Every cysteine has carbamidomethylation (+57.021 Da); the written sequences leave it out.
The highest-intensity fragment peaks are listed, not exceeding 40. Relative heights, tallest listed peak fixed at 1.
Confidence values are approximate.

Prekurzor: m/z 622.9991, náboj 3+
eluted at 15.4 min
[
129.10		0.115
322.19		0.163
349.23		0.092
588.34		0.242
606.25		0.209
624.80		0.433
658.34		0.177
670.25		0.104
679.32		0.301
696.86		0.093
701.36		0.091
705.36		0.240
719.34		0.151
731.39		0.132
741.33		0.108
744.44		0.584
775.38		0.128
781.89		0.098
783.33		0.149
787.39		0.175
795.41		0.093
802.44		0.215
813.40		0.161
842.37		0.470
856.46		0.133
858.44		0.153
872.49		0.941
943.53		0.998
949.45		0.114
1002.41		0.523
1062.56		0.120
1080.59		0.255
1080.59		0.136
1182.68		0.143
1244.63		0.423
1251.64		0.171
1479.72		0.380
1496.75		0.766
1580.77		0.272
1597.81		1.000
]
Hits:
1. GVITSSAGNHAQGVALAASR (strong, 90%)
Formula: C77H131N27O27
Calculated mass: 1865.9708 Da
Precursor mass error: +2.5 ppm
Intensity explained: 56%
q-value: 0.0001
Protein's organism: Chlamydomonas reinhardtii
Order taken from the database: G1-I3, S6-A7, G8-N9, G13-V14, A15-R20
Peaks accounted for:
[
129.10		0.115 = a2
322.19		0.163 = unassigned
349.23		0.092 = unassigned
588.34		0.242 = y6
606.25		0.209 = unassigned
624.80		0.433 = unassigned
658.34		0.177 = unassigned
670.25		0.104 = unassigned
679.32		0.301 = unassigned
696.86		0.093 = y15-NH3++
701.36		0.091 = unassigned
705.36		0.240 = y15++
719.34		0.151 = unassigned
731.39		0.132 = unassigned
741.33		0.108 = unassigned
744.44		0.584 = y8
775.38		0.128 = unassigned
781.89		0.098 = unassigned
783.33		0.149 = unassigned
787.39		0.175 = b9
795.41		0.093 = unassigned
802.44		0.215 = unassigned
813.40		0.161 = unassigned
842.37		0.470 = unassigned
856.46		0.133 = unassigned
858.44		0.153 = unassigned
872.49		0.941 = y9
943.53		0.998 = y10
949.45		0.114 = unassigned
1002.41		0.523 = unassigned
1062.56		0.120 = y11-H2O
1080.59		0.255 = y11
1080.59		0.136 = unassigned
1182.68		0.143 = unassigned
1244.63		0.423 = unassigned
1251.64		0.171 = y13
1479.72		0.380 = y16-NH3
1496.75		0.766 = y16
1580.77		0.272 = y17-NH3
1597.81		1.000 = y17
]

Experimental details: Sample species: Chlamydomonas reinhardtii. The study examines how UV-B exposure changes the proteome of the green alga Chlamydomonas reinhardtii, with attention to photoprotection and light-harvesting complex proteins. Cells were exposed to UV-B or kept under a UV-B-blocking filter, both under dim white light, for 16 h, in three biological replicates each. Recorded for this sample: material: cells, membrane-enriched pellet; treatment: UV-B; time: 16 h; medium: High Salt Medium. The proteins were cleaved with trypsin. Which instrument? Q Exactive HF.